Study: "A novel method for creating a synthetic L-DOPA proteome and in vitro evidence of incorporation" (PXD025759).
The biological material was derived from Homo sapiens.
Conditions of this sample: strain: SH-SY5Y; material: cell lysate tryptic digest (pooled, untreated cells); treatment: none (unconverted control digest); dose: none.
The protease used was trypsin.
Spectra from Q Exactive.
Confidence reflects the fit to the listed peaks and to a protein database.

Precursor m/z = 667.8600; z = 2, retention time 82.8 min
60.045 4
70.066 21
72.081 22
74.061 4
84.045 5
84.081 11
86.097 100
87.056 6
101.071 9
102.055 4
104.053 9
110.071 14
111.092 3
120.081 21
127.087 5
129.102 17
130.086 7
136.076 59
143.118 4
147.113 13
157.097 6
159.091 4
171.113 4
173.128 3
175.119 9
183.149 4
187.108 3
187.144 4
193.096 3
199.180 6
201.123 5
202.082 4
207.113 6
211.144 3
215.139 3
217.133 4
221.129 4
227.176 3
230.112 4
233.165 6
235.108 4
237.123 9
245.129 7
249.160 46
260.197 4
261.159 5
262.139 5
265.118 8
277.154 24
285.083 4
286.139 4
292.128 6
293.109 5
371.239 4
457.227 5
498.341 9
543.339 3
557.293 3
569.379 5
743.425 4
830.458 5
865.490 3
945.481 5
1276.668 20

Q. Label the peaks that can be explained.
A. {"y1": 175.12, "y4": 498.34, "y5": 569.38, "y6": 743.43, "y7": 830.46, "y8": 945.48, "b2": 277.15, "a2": 249.16, "int PL-CO": 183.15, "int LL-CO": 199.18, "int PL": 211.14, "int LL": 227.18, "Imm-S": 60.05, "Imm-P": 70.07, "Imm-L/I": 86.10, "Imm-Y": 136.08}

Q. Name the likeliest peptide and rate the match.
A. YLLDSC(+71.04)APLLR, secure, 99%

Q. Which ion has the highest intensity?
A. The peak at m/z 86.097 comes from Imm-L/I, that is, the immonium ion of leucine or isoleucine.

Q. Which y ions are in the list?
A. y1, y4, y5, y6, y7 and y8.

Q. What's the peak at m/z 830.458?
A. The signal at m/z 830.458 corresponds to y7, namely the last 7 residues (SCAPLLR), charge 1+.

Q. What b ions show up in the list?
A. b2.